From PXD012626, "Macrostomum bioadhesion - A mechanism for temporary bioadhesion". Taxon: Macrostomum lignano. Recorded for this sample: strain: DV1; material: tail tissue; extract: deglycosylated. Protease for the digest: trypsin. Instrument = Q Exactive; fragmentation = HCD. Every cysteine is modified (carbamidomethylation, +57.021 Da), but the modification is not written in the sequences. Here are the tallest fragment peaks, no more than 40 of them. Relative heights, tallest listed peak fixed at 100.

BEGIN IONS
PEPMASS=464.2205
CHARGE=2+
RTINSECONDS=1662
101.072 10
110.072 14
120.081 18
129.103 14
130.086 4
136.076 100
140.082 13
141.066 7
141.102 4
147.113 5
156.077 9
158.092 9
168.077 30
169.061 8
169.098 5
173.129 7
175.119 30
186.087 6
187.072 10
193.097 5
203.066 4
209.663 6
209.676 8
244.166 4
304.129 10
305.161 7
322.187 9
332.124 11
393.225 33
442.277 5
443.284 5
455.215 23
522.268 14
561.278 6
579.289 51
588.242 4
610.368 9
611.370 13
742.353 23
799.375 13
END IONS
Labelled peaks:
* 175.119 = y1
* 322.187 = y2
* 393.225 = y3
* 522.268 = y4
* 579.289 = y5
* 742.353 = y6
* 799.375 = y7
* 186.087 = b2
* 305.161 = y2-NH3
* 561.278 = y5-H2O
* 168.077 = b2-H2O
* 169.061 = b2-NH3
* 332.124 = b3-NH3
* 588.242 = b6-H2O
* 101.072 = a1
* 158.092 = a2
* 455.215 = precursor-H2O(2+)
* 187.072 = GE internal
* 120.081 = F immonium
* 136.076 = Y immonium
What it could be:
1. QGYGEAFR (confidence 0.99)
Intensity explained: 73%; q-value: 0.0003; Residues the ladder does not order: none